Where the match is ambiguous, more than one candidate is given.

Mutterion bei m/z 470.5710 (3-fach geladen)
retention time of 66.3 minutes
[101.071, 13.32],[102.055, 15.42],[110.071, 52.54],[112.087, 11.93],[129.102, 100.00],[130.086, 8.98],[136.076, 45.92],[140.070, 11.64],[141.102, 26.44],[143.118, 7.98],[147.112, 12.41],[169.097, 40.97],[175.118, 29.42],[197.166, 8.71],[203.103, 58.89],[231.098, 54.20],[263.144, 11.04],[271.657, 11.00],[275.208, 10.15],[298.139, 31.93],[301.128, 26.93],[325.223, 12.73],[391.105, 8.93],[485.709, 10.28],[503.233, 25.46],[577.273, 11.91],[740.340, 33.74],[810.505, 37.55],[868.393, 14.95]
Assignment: KIYHQYC[Carbamidomethyl]LER
ID confidence: confident
Molecular formula: C63H96N18O17S | Backbone bonds with an ion: 5 of 9 | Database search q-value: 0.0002 | Source protein: Glycogen [starch] synthase (gsy-1, Q9U2D9) | Position in protein: 255-264 | Order not fixed by the main ion series: K1-Y3, C7-E9
Peaks accounted for: 175.12: y1+; 577.27: y4+; 740.34: y5+; 868.39: y6+; 503.23: y7++; 271.66: b4++; 263.14: b4-NH3++; 101.07: Q immonium; 102.06: E immonium; 110.07: H immonium; 112.09: R-NH3 immonium; 136.08: Y immonium

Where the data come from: organism=Caenorhabditis elegans. Conditions of this sample: material: whole animals, neuronal proteins labelled by TurboID; genotype: pkc-1(nj3) loss of function; pan-neuronal TurboID; time: young adult; extract: streptavidin-enriched proteins, total peptides. Cleavage enzyme: trypsin. The instrument in this experiment was Q Exactive HF; ions were fragmented by HCD.